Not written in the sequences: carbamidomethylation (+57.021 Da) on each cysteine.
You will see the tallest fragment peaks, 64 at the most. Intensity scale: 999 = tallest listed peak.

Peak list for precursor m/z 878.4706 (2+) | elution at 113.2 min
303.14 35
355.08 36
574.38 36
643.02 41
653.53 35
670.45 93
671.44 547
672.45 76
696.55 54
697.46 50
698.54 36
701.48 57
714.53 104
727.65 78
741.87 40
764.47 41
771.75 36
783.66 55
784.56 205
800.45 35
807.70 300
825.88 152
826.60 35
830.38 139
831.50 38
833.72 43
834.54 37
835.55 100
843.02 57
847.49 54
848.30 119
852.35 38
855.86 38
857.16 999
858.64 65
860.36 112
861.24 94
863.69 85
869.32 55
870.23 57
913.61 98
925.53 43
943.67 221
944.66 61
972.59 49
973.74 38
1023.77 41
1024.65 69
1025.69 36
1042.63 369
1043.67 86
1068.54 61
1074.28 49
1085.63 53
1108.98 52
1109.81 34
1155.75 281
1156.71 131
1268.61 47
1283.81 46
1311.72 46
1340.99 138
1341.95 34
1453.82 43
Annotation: [(574.38, "y5"), (671.44, "y6 +P"), (784.56, "y7 +L"), (913.61, "y8 +E"), (1042.63, "y9 +E"), (1155.75, "y10 +I"), (1340.99, "y12 +GK"), (727.65, "y13++ +I"), (807.70, "y14++ +C"), (303.14, "b2 +(+43.01)-VC"), (714.53, "b6"), (972.59, "b8 +EE"), (1085.63, "b9 +L"), (1311.72, "b11 +PE"), (653.53, "y6-H2O"), (1024.65, "y9-H2O"), (696.55, "b6-H2O"), (826.60, "b7-NH3"), (1068.54, "b9-NH3"), (672.45, "y6 isotope"), (973.74, "b8 isotope"), (1043.67, "y9 isotope"), (1156.71, "y10 isotope"), (1341.95, "y12 isotope")]
Peptide call: (+43.01)-VCIGKIEELPEQLGK
Estimated confidence: 85%
Also possible: something else (15%)
Mods: carbamylation on the N-terminus; Formula: C76H130N20O25S; Theoretical neutral mass: 1754.9237 Da; Bonds covered: 10 of 14; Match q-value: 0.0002; Protein's organism: Bacillus subtilis; Order not fixed by the main ion series: G4-K5, Q12-K15

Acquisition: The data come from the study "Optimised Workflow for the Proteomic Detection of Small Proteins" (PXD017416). Species: Bacillus subtilis subsp. subtilis str. 168. The sample: strain: 168 trp+; material: cells; extract: Lys-C digest; method: LTQ Orbitrap Elite, CID. Frag. method: CID. Expect fragment mass errors of up to 0.5 m/z.